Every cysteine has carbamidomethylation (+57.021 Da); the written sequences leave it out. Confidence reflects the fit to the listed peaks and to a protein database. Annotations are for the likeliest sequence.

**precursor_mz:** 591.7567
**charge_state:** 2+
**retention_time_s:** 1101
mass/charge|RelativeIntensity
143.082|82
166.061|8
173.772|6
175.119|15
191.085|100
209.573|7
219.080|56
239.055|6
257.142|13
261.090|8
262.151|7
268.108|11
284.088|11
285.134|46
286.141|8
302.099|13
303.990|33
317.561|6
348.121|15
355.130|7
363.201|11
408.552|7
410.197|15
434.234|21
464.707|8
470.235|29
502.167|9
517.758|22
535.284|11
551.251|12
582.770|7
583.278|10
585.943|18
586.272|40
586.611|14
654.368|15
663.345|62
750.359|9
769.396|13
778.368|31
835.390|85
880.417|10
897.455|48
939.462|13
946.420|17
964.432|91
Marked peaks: 175.119 is y1, 262.151 is y2, 363.201 is y3, 434.234 is y4, 535.284 is y5, 663.345 is y7, 778.368 is y8, 835.390 is y9, 964.432 is y10, 219.080 is b2, 348.121 is b3, 946.420 is y10-H2O, 191.085 is a2, 261.090 is internal-ME, 284.088 is internal-EGD-H2O, 302.099 is internal-EGD
Possible sequences: {"SMEGDAGTATSR": "high, 99%"}
Elemental formula: C44H75N15O21S
Monoisotopic mass: 1181.4983 Da
Error: +0.5 ppm
Matched intensity: 51%
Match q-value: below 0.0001
Protein's organism: Bos taurus
Order not fixed by the main ion series: S1-M2, A6-G7

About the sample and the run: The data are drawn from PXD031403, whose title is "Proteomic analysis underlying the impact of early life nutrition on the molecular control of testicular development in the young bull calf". The specimen is from Bos taurus. Sample conditions: material: testes parenchyma. enzyme=trypsin. Recorded with HCD fragmentation (instrument: Q Exactive).